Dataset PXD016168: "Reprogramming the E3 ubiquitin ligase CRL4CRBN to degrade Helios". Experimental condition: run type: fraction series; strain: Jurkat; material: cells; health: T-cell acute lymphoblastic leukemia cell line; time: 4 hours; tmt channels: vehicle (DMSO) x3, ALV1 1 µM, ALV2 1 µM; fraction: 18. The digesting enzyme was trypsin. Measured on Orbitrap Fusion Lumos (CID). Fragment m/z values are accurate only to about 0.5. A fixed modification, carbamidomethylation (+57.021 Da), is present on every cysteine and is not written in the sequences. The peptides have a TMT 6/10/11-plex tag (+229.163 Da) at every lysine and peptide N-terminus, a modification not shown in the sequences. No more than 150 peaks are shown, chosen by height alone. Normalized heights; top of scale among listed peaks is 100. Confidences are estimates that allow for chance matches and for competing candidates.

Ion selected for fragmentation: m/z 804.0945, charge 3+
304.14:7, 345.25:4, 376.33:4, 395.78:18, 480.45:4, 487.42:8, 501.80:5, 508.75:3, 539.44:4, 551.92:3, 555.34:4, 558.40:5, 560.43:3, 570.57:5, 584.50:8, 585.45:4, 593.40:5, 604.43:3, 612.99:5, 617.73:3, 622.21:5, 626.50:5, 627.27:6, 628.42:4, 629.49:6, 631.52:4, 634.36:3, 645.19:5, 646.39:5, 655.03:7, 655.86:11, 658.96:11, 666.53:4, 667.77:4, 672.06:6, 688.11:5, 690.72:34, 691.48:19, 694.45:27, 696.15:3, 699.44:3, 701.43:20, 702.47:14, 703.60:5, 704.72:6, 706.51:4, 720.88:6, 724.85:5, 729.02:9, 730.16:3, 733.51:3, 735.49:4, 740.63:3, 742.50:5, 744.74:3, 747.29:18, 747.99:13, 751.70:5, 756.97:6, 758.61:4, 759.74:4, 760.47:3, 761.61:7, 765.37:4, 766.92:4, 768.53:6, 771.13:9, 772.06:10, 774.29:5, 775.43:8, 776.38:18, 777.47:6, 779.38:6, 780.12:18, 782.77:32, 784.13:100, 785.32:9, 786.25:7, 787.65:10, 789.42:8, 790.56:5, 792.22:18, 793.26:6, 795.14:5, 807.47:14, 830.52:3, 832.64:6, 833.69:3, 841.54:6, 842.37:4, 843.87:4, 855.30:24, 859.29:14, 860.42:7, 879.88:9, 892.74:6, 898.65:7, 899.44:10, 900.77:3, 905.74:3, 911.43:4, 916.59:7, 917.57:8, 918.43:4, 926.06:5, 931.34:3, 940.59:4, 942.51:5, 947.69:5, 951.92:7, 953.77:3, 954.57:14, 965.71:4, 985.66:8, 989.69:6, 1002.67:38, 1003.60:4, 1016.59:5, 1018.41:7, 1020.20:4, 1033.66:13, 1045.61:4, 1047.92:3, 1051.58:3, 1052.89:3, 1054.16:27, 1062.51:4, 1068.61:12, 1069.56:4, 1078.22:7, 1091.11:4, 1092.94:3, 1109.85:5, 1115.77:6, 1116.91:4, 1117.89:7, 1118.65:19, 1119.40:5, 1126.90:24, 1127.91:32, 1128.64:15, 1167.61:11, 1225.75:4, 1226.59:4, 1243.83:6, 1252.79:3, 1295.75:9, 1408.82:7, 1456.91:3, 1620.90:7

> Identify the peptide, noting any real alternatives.
DYGEIFNVQLPDKEER
How sure: 0.99

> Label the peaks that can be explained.
* 304.14 = y2+
* 345.25 = b1+
* 395.78 = y4++
* 694.45 = b4+
* 729.02 = y10++
* 789.42 = b5-H2O+
* 807.47 = b5+
* 859.29 = y12++
* 954.57 = b6+
* 985.66 = y6-NH3+
* 1002.67 = y6+
* 1003.60 = y6+ 13C
* 1033.66 = y15++
* 1051.58 = b7-NH3+
* 1054.16 = b14++
* 1068.61 = b7+
* 1069.56 = b7+ 13C
* 1115.77 = y7+
* 1116.91 = y7+ 13C
* 1118.65 = b15++
* 1167.61 = b8+
* 1243.83 = y8+
* 1295.75 = b9+
* 1408.82 = b10+
* 1456.91 = y10+
* 1620.90 = b12+

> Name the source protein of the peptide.
ATPase family AAA domain-containing protein 2 (ATAD2, Q6PL18), residues 914 to 929.

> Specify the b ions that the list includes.
b1, b4, b5, b6, b7, b8, b9, b10, b12, b14 and b15.

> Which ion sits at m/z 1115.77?
The ion observed at m/z 1115.77 is y7+. It represents the last 7 residues (LPDKEER), charge 1+.

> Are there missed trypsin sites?
1 found, after K13.